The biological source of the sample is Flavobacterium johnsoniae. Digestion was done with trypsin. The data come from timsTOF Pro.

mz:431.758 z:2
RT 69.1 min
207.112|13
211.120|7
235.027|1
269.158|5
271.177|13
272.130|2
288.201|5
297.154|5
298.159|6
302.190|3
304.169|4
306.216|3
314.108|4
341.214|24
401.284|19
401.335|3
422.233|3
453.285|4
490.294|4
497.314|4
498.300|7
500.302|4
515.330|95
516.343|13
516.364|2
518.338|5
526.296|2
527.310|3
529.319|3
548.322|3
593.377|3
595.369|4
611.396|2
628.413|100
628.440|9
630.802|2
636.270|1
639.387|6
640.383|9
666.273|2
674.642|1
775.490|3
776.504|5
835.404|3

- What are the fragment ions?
  288.201 y2; 401.284 y3; 515.330 y4; 628.413 y5; 775.490 y6; 271.177 y2-NH3; 498.300 y4-NH3; 611.396 y5-NH3; 207.112 a2

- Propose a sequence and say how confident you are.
  SFINLLR, 90%

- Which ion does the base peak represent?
  The ion at m/z 628.413 is y5, corresponding to the last 5 residues (INLLR), charge 1+.

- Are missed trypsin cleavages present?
  Count: 0.

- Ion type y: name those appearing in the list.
  y2, y3, y4, y5 and y6.